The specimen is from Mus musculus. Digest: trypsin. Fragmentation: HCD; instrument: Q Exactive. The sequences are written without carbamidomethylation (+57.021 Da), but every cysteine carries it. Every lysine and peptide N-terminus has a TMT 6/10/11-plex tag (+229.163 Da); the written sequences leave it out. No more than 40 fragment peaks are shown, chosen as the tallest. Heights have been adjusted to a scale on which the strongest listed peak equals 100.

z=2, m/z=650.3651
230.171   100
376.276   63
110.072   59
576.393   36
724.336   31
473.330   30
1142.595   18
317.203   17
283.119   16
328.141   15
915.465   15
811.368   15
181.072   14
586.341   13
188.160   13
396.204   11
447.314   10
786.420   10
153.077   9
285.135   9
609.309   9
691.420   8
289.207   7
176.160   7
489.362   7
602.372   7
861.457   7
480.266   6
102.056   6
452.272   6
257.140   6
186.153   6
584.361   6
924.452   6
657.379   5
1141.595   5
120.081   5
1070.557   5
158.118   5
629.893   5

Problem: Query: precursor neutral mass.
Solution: That works out to 1298.716 Da: (m/z − 1.00728) × 2.

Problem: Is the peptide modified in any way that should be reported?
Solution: No.

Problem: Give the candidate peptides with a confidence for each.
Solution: SYEDSIK (99%)

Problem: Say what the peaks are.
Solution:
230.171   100 intact tag
376.276   63 y1
110.072   59 unassigned
576.393   36 y3
724.336   31 b4
473.330   30 unassigned
1142.595   18 unassigned
317.203   17 b1
283.119   16 unassigned
328.141   15 unassigned
915.465   15 unassigned
811.368   15 b5
181.072   14 unassigned
586.341   13 unassigned
188.160   13 unassigned
396.204   11 unassigned
447.314   10 unassigned
786.420   10 unassigned
153.077   9 unassigned
285.135   9 unassigned
609.309   9 b3
691.420   8 y4
289.207   7 a1
176.160   7 unassigned
489.362   7 y2
602.372   7 unassigned
861.457   7 unassigned
480.266   6 b2
102.056   6 immonium E
452.272   6 a2
257.140   6 unassigned
186.153   6 unassigned
584.361   6 unassigned
924.452   6 b6
657.379   5 unassigned
1141.595   5 unassigned
120.081   5 unassigned
1070.557   5 unassigned
158.118   5 unassigned
629.893   5 unassigned

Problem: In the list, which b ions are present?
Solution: b1, b2, b3, b4, b5 and b6.